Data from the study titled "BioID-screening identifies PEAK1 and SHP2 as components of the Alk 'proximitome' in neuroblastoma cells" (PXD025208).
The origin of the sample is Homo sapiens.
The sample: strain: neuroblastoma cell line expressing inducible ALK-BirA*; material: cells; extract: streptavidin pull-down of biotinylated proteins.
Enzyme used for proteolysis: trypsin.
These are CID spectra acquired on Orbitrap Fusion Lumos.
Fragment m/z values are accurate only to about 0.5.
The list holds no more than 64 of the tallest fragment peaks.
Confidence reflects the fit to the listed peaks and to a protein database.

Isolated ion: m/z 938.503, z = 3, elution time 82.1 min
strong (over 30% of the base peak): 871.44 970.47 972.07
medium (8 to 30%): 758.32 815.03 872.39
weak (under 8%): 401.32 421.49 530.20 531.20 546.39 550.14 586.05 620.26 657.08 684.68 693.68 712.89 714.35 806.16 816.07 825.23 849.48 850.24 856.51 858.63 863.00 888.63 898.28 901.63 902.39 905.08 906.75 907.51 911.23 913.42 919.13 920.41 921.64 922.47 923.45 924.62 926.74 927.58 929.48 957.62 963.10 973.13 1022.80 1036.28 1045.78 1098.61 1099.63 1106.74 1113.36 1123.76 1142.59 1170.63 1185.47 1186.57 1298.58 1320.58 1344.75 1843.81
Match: (ac)-AK(tmtpro)PAATAAAASEELSQVPDEELLR
Match probability: 99%
Monoisotopic mass: 2812.4779 Da
Intensity explained: 70%
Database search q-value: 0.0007
Source protein: Coiled-coil domain-containing protein 85C (CCDC85C, A6NKD9)
Protein positions: 2-25
Stretches of unproven order: A1-K2, P3-A9, S11-E13, P18-E20, E21-R24
Fragment matches: 972.07 [b17++], 871.44 [y7], 970.47 [y8], 815.03 [b14++], 872.39 [y7 M+1], 758.32 [b13++], 1185.47 [y10], 586.05 [b10++], 546.39 [b2], 1099.63 [b9], 1098.61 [y9], 1170.63 [b10], 530.20 [y4], 922.47 [b16++], 913.42 [b16-H2O++], 963.10 [b17-H2O++], 1298.58 [y11], 1186.57 [y10 M+1]